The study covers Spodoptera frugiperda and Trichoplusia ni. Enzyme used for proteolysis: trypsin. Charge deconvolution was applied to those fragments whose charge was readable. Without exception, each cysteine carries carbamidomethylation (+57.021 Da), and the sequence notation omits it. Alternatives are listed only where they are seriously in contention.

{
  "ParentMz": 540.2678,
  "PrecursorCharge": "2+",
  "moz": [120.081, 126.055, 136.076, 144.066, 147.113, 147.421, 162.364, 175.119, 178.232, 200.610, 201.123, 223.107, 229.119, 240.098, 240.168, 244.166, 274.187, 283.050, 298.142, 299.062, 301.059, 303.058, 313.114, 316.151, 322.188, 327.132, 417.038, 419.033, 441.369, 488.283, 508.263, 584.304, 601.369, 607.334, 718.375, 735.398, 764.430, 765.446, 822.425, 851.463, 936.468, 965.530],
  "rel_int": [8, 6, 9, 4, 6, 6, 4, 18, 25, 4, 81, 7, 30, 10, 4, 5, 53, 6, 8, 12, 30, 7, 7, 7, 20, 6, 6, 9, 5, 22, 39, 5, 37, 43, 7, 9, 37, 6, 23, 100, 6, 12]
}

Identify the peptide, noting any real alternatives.
  [+42.0106]-TNSQVWFR, very strong, 99%

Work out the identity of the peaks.
120.08 → immonium F
144.07 → b1+
175.12 → y1+
240.10 → b2-H2O+
322.19 → y2+
327.13 → b3-H2O+
508.26 → y3+
607.33 → y4+
718.38 → y5-NH3+
735.40 → y5+
822.43 → y6+
936.47 → y7+

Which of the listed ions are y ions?
y1, y2, y3, y4, y5, y6 and y7.

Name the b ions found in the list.
b1.

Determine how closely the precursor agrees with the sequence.
The m/z calculates to 540.2671, so the error is +1.3 ppm.

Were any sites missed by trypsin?
Zero missed sites.